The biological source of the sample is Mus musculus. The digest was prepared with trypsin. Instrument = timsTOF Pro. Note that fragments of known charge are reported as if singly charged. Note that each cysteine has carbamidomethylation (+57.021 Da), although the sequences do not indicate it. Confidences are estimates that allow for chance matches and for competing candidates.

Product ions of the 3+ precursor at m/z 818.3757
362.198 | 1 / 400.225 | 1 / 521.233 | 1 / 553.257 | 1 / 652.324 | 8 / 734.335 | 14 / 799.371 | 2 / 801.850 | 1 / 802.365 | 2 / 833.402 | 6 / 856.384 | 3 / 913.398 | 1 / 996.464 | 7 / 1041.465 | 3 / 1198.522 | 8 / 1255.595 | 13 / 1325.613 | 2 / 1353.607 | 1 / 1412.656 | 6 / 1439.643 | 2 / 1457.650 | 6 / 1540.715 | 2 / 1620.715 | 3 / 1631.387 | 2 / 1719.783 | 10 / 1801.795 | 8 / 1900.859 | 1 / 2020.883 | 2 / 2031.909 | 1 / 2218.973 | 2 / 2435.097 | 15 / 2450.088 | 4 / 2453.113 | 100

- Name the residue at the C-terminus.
  Lysine, i.e. K.

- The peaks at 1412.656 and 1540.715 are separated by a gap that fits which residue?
  Observed difference: 128.059. Matching residue: glutamine (Q). Residue mass: 128.059.

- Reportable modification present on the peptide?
  Yes. The peptide carries the following: oxidation on M8 and hydroxyisobutyrylation on K11.

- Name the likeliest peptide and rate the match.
  HQGVMVGM[Oxidation]GQK[hydroxyisobutyryl]DSYVGDEAQSK - 0.90

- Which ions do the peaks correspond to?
  521.233 = b(10) 2+, 553.257 = b(5), 652.324 = b(6), 734.335 = y(7), 799.371 = y(14) 2+, 801.850 = b(14)-H2O 2+, 833.402 = y(8), 856.384 = b(8), 913.398 = b(9), 996.464 = y(9), 1041.465 = b(10), 1198.522 = y(11), 1255.595 = b(11), 1353.607 = b(12)-NH3, 1412.656 = y(12), 1439.643 = b(13)-H2O, 1457.650 = b(13), 1540.715 = y(13), 1620.715 = b(14), 1719.783 = b(15), 1801.795 = y(16), 1900.859 = y(17), 2020.883 = b(18), 2031.909 = y(18), 2453.113 = precursor

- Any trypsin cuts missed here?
  It has none.

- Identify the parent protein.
  Actin, cytoplasmic 2 (Actg1, P63260), residues 40 to 61; it is shared, with other genes numbering 6.